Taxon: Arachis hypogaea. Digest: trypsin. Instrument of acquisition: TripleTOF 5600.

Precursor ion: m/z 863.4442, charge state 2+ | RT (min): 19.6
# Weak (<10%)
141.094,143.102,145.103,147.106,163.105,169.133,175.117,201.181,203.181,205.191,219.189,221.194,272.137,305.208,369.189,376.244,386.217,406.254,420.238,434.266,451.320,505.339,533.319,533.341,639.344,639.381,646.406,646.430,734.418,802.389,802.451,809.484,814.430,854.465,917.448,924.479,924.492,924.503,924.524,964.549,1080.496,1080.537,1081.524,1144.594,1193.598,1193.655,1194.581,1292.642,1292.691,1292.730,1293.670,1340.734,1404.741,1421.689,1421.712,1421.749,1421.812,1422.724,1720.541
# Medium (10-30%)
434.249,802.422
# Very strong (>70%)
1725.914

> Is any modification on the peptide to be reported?
Yes. The peptide carries the following: an iTRAQ 8-plex tag on the N-terminus.

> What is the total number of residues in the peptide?
A total of 12 residues.

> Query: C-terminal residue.
It is arginine (R).

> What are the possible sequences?
[iTRAQ8plex]-EVIYDYGPVPNR (0.99)

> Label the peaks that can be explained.
prec: 1725.914
b1: 434.249
y7: 802.422
b2: 533.319
y3: 386.217
y3-NH3: 369.189
b3: 646.406
y10: 1193.598
prec-H2O 2+: 854.465
y11: 1292.642
y9: 1080.496
b7: 1144.594
a2: 505.339
y8: 917.448
y1: 175.117
b4: 809.484
a1: 406.254
b5: 924.503
y2-NH3: 272.137

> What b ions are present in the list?
b1, b2, b3, b4, b5 and b7.

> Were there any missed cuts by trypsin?
The peptide contains none.